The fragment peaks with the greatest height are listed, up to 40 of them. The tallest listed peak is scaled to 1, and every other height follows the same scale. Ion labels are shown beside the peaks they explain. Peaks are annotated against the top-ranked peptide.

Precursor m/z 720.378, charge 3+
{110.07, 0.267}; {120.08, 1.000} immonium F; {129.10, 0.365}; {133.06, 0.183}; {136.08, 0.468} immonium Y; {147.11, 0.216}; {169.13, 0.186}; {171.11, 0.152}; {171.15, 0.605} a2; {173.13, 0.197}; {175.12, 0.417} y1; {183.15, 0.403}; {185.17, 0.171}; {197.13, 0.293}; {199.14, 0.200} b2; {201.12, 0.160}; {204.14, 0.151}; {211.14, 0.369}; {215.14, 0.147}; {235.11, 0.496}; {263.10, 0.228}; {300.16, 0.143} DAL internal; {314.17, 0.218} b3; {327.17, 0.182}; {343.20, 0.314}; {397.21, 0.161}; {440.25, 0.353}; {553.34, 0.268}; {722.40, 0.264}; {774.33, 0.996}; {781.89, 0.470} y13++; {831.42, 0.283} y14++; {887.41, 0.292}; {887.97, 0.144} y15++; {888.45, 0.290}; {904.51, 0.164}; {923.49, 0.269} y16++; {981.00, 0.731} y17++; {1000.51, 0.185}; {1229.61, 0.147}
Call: VVDALVPLAEMFNYVSTLR plus a sodium ion in place of a proton (+21.982 Da), site not determined (confidence 0.40)
Precursor neutral mass: 2158.112 Da

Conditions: enzyme=trypsin. Acquired with HCD fragmentation.